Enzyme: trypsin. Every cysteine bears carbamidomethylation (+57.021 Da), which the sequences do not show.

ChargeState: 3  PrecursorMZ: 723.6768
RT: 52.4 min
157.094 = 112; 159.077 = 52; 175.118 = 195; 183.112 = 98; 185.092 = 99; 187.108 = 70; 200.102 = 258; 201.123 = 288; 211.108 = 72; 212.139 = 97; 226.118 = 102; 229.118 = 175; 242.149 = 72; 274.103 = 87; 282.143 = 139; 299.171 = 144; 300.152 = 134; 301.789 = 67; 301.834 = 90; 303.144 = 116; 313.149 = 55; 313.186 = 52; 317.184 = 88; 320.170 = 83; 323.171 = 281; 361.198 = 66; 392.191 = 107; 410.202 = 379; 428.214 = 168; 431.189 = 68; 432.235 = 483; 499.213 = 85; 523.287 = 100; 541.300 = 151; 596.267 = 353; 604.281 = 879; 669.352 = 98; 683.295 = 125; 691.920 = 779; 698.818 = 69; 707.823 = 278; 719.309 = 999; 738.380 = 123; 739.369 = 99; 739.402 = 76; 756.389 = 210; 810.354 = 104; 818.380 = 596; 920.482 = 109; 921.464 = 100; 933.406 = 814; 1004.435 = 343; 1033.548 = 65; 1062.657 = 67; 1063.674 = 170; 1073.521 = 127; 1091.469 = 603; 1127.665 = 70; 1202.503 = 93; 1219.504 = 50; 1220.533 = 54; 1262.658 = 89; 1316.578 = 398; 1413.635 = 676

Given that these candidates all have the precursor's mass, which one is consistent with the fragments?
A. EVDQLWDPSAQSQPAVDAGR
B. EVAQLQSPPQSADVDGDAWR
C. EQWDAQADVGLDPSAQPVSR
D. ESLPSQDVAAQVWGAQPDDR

B.

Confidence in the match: secure
Fragment annotation:
159.077 internal SA
175.118 y1
185.092 internal SP
200.102 internal AQ
201.123 a2
211.108 b2-H2O
226.118 internal PQ
229.118 b2
242.149 internal QL
274.103 internal SAD
282.143 b3-H2O
299.171 internal VAQ
300.152 b3
313.149 internal QSP
313.186 internal AQL
323.171 internal PPQ
361.198 y2
410.202 b4-H2O
428.214 b4
432.235 y3
499.213 internal PQSAD
523.287 b5-H2O
541.300 b5
596.267 internal PPQSAD
604.281 y5
669.352 b6
698.818 y13-NH3²⁺
719.309 y6
738.380 b7-H2O
739.369 b7-NH3
756.389 b7
818.380 y7
933.406 y8
1004.435 y9
1091.469 y10
1202.503 y11-NH3
1316.578 y12
1413.635 y13